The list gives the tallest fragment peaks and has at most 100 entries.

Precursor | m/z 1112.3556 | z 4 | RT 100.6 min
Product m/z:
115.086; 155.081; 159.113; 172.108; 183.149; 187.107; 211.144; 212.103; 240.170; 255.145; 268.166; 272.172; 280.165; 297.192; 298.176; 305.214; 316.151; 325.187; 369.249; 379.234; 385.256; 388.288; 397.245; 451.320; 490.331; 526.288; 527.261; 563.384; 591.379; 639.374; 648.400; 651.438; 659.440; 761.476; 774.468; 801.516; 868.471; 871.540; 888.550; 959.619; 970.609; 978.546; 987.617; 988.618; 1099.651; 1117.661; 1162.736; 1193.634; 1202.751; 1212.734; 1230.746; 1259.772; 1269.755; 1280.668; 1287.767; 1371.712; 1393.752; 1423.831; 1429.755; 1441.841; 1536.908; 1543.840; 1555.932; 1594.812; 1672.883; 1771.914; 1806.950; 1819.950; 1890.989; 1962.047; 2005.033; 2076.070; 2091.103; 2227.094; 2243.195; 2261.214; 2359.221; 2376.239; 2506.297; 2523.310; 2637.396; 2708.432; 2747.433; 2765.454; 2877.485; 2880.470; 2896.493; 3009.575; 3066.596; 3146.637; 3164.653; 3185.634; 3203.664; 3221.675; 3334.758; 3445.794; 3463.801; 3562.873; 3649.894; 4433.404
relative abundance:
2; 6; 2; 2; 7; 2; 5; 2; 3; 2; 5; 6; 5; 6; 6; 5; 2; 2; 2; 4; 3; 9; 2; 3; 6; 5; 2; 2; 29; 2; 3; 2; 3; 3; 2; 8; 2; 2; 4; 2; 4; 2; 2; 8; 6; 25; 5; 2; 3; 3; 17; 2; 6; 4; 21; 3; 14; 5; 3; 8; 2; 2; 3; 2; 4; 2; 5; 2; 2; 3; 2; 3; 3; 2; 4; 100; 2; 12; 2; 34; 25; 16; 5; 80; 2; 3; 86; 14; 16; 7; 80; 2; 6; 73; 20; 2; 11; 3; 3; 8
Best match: TGK(tmtpro)PLSVELGPGIMGAIFDGIQRPLSDISSQTQSIYIPR [weak]
Neutral mass: 4445.393 Da
Explained peaks:
y2-NH3	255.145
y2	272.172
whole tag	305.214
y3	385.256
a3	563.384
b3	591.379
b5	801.516
b6	888.550
a7	959.619
b7	987.617
b13-NH3	1536.908
y14	1594.812

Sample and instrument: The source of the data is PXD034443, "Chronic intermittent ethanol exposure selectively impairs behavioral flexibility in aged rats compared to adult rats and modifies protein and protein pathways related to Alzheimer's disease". The analysed material came from Rattus norvegicus. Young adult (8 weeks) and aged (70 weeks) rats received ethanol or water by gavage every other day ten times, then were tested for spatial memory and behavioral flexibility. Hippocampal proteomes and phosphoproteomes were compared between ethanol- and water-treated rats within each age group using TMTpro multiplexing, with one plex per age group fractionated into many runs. Recorded for this sample: material: hippocampus; time: young adult (8 weeks old at start); tmt mix: ethanol gavage and water gavage rats; fraction: 18. The protease used was trypsin. Recorded on Q Exactive HF.